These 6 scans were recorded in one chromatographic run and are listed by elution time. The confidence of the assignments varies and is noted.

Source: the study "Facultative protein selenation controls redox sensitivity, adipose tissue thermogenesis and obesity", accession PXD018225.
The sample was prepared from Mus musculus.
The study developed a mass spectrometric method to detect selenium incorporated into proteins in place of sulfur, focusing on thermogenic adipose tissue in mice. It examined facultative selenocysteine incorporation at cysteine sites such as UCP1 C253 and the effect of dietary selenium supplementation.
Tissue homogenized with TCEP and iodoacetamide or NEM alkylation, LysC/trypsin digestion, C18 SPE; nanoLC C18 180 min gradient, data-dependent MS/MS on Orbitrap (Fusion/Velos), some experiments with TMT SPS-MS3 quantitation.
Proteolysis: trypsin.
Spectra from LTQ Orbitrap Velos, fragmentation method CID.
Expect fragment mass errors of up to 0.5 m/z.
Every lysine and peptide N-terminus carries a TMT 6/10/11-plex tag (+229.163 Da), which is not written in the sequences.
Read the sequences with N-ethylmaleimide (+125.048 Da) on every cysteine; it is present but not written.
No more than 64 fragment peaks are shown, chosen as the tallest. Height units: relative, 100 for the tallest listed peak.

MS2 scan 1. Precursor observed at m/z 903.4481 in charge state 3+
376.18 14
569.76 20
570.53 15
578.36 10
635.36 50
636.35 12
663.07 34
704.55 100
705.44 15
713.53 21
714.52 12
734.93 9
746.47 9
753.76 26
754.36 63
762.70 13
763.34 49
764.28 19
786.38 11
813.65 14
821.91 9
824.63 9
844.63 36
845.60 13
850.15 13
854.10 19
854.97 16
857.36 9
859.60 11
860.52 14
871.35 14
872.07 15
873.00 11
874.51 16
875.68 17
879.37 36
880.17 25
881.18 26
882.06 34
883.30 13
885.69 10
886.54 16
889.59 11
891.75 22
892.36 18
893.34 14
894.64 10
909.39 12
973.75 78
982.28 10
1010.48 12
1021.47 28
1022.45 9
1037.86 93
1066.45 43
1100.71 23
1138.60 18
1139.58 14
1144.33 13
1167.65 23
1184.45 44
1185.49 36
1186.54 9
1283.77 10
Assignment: VAHSDDGVQWTVYEEQGS(+27.99)SK
Confidence: possible
Close rivals: VAHSDDGVQWTVYEEQGSS(+27.99)K, possible
Positional isomers that this scan does not fully resolve.
Source protein: Lactadherin (Mfge8, P21956)
Organism: Mus musculus
Fragment annotation for the first candidate: 376.18: y1, 578.36: y3, 635.36: y4, 763.34: y5, 892.36: y6, 1021.47: y7, 1184.45: y8, 850.15: y12^2, 1010.48: b8, 1138.60: b9, 569.76: b9^2, 663.07: b10^2, 713.53: b11^2, 844.63: b13^2, 909.39: b14^2, 973.75: b15^2, 1037.86: b16^2, 1066.45: b17^2, 753.76: b12-H2O^2, 636.35: y4 13C, 764.28: y5 13C, 1022.45: y7 13C, 1139.58: b9 13C, 1185.49: y8 13C

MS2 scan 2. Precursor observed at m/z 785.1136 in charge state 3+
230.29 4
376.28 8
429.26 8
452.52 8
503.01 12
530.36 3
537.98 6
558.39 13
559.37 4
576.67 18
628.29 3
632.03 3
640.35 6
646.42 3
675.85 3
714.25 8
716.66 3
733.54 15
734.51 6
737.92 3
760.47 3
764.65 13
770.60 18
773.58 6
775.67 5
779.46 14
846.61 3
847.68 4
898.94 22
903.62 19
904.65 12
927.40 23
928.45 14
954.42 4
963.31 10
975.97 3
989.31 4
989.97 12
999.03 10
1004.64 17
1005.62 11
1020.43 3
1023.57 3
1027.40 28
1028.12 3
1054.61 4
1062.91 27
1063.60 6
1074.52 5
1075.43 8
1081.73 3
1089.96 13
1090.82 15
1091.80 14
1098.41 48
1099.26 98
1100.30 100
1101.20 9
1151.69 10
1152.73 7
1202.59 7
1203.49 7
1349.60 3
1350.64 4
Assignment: AGAESD(-18.01)GQFQFTGIKK
Confidence: likely
Close rivals: AGAES(-18.01)DGQFQFTGIKK, unlikely
Positional isomers that this scan does not fully resolve.
Fragment annotation for the first candidate: 376.28: y1, 733.54: y2, 846.61: y3, 903.62: y4, 452.52: y4^2, 1004.64: y5, 503.01: y5^2, 1151.69: y6, 576.67: y6^2, 640.35: y7^2, 898.94: y12^2, 963.31: y13^2, 999.03: y14^2, 1027.40: y15^2, 429.26: b3, 558.39: b4, 927.40: b8, 1074.52: b9, 1202.59: b10, 1349.60: b11, 779.46: p-H2O^3, 559.37: b4 13C, 734.51: y2 13C, 904.65: y4 13C, 928.45: b8 13C, 1005.62: y5 13C, 1152.73: y6 13C

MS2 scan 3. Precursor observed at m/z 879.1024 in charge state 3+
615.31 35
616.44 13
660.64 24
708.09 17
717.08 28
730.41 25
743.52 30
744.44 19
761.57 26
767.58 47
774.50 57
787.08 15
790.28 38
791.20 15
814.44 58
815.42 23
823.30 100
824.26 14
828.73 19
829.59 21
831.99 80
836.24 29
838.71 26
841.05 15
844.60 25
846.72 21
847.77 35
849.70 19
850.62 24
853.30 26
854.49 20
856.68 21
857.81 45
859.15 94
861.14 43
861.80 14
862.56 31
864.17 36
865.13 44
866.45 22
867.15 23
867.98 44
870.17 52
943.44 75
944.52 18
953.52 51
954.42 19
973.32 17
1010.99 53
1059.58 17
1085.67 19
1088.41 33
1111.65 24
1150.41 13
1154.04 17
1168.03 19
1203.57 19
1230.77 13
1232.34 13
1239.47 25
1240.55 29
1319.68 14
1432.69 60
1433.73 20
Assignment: not identified

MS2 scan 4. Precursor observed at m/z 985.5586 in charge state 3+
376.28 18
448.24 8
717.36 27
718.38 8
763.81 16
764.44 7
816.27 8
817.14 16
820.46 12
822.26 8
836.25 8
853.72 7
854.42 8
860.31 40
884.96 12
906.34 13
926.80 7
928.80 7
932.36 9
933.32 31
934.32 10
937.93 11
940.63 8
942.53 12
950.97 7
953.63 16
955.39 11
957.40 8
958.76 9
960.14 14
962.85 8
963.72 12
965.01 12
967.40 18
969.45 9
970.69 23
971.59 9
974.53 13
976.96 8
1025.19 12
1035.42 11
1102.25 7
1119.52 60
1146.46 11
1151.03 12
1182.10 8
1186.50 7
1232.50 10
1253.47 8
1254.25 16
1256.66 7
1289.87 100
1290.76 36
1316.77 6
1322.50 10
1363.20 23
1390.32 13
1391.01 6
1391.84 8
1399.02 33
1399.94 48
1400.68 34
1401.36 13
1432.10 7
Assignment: FAGSAGWEGTESLKKPEDK selected as M+1
Confidence: confident
Modifications: only the fixed ones
Bonds covered: 11 of 18
Source protein: Protein Red (Ik, Q9Z1M8)
Organism: Mus musculus
Order not fixed by the main ion series: F1-A2, G3-S4, G6-W7, G9-E11, S12-L13, P16-E17
Fragment annotation: 376.28: y1, 717.36: y4, 1432.10: y6, 960.14: y11^2, 1146.46: y14^2, 1182.10: y15^2, 836.25: y17^3, 448.24: b2, 906.34: b7, 1035.42: b8, 1322.50: b11, 940.63: b14^2, 1119.52: b15^2, 1232.50: b17^2, 1289.87: b18^2, 860.31: b18^3, 950.97: y11-H2O^2, 718.38: y4 13C

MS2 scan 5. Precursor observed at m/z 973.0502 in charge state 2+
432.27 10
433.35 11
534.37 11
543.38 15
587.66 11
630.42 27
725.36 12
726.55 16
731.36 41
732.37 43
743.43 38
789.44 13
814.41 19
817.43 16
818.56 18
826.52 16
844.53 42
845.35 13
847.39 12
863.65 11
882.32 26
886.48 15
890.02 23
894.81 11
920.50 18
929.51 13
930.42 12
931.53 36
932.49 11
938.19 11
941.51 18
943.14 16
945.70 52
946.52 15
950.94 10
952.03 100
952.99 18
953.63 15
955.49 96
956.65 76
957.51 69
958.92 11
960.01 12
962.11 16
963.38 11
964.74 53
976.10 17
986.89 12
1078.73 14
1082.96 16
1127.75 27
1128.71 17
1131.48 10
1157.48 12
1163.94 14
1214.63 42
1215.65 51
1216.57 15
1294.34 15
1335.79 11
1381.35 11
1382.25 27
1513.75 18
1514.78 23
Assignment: AMPSN(+0.98)SPVAALAATGK
Confidence: possible
Fragment annotation: 433.35: y2, 534.37: y3, 789.44: y6, 931.53: y8, 1127.75: y10, 1214.63: y11, 1513.75: y14, 432.27: b2, 731.36: b5, 818.56: b6, 932.49: y8 13C, 1128.71: y10 13C

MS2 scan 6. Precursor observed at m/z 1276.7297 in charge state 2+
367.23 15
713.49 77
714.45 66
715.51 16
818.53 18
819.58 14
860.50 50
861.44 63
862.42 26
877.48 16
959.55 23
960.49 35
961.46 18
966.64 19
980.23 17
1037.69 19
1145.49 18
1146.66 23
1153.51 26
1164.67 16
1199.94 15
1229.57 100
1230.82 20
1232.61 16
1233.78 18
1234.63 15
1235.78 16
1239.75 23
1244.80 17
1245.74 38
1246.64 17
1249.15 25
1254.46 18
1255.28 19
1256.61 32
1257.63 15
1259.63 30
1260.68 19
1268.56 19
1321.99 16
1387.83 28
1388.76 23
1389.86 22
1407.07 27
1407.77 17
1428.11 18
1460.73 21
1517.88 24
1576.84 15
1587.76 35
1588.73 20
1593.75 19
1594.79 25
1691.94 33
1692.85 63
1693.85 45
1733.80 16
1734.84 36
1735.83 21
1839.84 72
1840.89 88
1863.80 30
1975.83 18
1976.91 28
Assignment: HPILQFAQNQ(+0.98)SVVFPQITVR
Confidence: possible
Close rivals: HPILQFAQNQSVVFPQITVR selected as M+1, unlikely; HPILQFAQN(+0.98)QSVVFPQITVR, unlikely
The 1 Da shift has two readings: isotope or deamidation.
Fragment annotation for the first candidate: 713.49: y6, 860.50: y7, 959.55: y8, 1145.49: y10, 1587.76: y14, 1734.84: y15, 367.23: b1, 818.53: b5, 1164.67: b8, 1407.77: b10, 1593.75: b12, 1692.85: b13, 1839.84: b14, 1146.66: b8-H2O, 1576.84: b12-NH3, 1588.73: y14 13C, 1693.85: b13 13C, 1735.83: y15 13C, 1840.89: b14 13C